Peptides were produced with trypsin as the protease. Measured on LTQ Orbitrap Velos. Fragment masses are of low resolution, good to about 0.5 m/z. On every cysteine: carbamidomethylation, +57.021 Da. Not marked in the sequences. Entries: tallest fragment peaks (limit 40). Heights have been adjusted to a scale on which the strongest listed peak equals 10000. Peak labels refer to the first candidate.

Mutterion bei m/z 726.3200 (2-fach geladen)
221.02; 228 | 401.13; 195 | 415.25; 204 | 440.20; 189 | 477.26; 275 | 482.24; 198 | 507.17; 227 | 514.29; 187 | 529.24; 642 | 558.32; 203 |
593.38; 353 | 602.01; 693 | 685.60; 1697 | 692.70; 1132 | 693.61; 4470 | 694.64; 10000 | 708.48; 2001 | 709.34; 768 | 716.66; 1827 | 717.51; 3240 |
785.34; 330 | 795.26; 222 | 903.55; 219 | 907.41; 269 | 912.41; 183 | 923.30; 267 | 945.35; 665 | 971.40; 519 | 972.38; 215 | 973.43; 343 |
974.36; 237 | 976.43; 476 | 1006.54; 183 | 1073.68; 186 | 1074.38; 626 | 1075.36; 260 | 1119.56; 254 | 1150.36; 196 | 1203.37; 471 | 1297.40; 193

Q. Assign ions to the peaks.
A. y3 (415.25) | y4 (529.24) | y6 (785.34) | y7 (945.35) | y8 (1074.38) | y9 (1203.37) | b4 (507.17) | b6 (795.26) | b7 (923.30) | b9 (1150.36) | b10 (1297.40) | y9-H2O++ (593.38) | a2 (221.02) | p-H2O++ (717.51) | y8 iso1 (1075.36)

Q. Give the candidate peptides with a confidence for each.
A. TFEECQQNLM(ox)K(+8) 0.99

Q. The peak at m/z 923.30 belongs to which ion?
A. The peak at m/z 923.30 is assigned to b7, which represents the first 7 residues (TFEECQQ), charge 1+.

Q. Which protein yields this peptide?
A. E3 SUMO-protein ligase RanBP2 (RANBP2, P49792), residues 3036 to 3046.

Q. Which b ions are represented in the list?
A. b4, b6, b7, b9 and b10.

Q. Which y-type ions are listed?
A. y3, y4, y6, y7, y8 and y9.